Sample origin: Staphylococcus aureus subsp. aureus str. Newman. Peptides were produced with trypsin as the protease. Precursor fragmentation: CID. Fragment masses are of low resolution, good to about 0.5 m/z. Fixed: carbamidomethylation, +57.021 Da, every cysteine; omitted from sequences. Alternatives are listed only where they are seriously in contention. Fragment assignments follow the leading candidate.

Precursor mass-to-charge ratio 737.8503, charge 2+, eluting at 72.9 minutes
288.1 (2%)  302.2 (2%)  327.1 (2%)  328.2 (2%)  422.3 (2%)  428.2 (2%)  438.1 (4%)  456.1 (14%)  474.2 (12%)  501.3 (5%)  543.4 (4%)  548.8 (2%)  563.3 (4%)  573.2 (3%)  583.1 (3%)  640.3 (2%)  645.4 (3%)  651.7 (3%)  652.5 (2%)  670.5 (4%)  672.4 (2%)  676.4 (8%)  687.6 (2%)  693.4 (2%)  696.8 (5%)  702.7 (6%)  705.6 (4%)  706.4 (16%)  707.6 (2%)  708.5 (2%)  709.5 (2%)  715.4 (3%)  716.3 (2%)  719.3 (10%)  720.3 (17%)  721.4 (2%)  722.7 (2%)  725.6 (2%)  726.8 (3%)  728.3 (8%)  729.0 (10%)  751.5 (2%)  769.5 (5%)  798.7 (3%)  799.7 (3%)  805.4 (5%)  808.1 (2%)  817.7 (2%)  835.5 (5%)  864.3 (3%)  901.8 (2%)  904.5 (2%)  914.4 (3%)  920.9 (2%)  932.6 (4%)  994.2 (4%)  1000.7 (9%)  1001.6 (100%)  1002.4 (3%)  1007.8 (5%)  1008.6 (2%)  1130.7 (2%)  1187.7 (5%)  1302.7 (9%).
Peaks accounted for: y4 at 543.4 | y5 +Y at 706.4 | y6 +V at 805.4 | y8 +PV at 1001.6 | y9 +E at 1130.7 | y11 +DG at 1302.7 | b3 +TAD at 288.1 | b5 +GE at 474.2 | b7 +PV at 670.5 | b8 +V at 769.5 | b9 +Y at 932.6 | b5-H2O at 456.1 | b8-H2O at 751.5 | b9-H2O at 914.4 | p-H2O++ at 729.0 | y8 isotope at 1002.4
Best match: TADGEPVVYCLDK[+8.0142], probability 99%
Modified residues: a heavy SILAC label on K13
Elemental formula: C57[13C]6H99N13[15N]2O23S
Calculated mass: 1473.6901 Da
Explained intensity: 53%
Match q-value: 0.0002
Organism: Staphylococcus aureus